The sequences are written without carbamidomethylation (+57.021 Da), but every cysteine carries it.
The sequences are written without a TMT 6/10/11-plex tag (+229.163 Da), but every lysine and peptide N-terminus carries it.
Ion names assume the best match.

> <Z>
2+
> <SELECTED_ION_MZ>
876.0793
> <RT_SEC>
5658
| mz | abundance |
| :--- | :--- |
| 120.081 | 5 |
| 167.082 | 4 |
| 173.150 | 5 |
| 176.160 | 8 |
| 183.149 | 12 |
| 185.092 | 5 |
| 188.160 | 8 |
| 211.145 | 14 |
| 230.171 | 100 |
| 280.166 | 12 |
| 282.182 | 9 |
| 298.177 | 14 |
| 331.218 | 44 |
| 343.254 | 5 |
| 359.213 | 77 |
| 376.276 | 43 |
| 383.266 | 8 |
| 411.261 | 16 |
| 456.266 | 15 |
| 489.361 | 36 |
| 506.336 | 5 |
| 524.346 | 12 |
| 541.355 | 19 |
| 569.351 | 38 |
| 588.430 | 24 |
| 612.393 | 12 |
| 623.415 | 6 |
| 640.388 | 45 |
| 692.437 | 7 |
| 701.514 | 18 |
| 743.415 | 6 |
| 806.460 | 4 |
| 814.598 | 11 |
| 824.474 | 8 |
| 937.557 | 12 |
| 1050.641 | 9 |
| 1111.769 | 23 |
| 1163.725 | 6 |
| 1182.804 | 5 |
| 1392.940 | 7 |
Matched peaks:
  376.28 y(1)
  489.36 y(2)
  588.43 y(3)
  701.51 y(4)
  814.60 y(5)
  1111.77 y(8)
  1182.80 y(9)
  1392.94 y(11)
  359.21 b(1)
  456.27 b(2)
  569.35 b(3)
  640.39 b(4)
  824.47 b(6)
  937.56 b(7)
  1050.64 b(8)
  1163.73 b(9)
  806.46 b(6)-H2O
  331.22 a(1)
  541.36 a(3)
  612.39 a(4)
  167.08 internal PS-H2O
  183.15 internal PL-CO
  185.09 internal PS
  211.15 internal PL
  280.17 internal PSL-H2O
  282.18 internal PLA
  298.18 internal PSL
  411.26 internal PSLL
  524.35 internal PSLLL
  623.42 internal PSLLLV
  230.17 cleaved tag
Peptide candidates: {"EPLAPSLLLVLK": "99%"}
Molecular formula: C78[13C]8H149N15[15N]2O20 | Calculated mass: 1750.1374 Da | Mass error: +3.8 ppm | Bonds covered: 10 of 11 | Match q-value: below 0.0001 | Taxon: Mus musculus

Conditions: The biological material was derived from Mus musculus. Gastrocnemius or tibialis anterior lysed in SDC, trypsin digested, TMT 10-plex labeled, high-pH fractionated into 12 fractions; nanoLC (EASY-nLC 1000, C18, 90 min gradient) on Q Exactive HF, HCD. Sample details: material: skeletal muscle. Proteolysis: trypsin. The instrument was Q Exactive HF.